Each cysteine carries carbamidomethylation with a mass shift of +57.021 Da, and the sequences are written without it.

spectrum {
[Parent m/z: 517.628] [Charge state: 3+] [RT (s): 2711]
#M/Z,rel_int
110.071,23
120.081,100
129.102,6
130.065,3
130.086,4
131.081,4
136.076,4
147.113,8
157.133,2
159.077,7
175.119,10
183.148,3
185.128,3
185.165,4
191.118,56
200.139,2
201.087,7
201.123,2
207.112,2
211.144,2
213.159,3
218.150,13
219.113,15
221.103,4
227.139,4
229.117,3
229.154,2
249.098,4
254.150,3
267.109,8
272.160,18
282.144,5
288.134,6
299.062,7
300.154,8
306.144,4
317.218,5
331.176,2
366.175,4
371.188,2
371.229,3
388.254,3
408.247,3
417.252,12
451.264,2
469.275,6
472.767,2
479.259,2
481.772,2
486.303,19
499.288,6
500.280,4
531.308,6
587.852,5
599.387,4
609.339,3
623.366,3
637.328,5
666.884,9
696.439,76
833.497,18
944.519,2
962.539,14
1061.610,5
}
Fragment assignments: 175.119 y1 +R, 486.303 y4 +PTL, 599.387 y5 +L, 696.439 y6 +P, 833.497 y7 +H, 417.252 y7++, 962.539 y8 +E, 481.772 y8++, 1061.610 y9 +V, 531.308 y9++, 587.852 y10++ +L, 623.366 y11++ +A, 666.884 y12++ +S, 219.113 b2 +AF, 306.144 b3 +S, 469.275 y4-NH3, 408.247 y7-H2O++, 472.767 y8-H2O++, 288.134 b3-H2O, 191.118 a2, 131.081 int SA-CO, 157.133 int AL-CO, 159.077 int SA, 183.148 int PL-CO, 185.128 int AL, 185.165 int LV-CO, 201.123 int VE-CO, 211.144 int PL, 213.159 int LV, 229.117 int VE, 249.098 int EH-H2O, 254.150 int SAL-H2O, 267.109 int EH, 272.160 int SAL, 366.175 int VEH, 371.229 int SALV, 479.259 int LVEH, 110.071 immonium H, 120.081 immonium F
Sequence: AFSALVEHPLPTLR
Certainty: firm, 99%
Molecular formula: C72H115N19O19 | Monoisotopic mass: 1549.8617 Da | Cleavages seen: 10 of 13 | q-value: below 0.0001

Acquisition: Cleavage enzyme: trypsin. MS instrument: Q Exactive | fragmentation: HCD.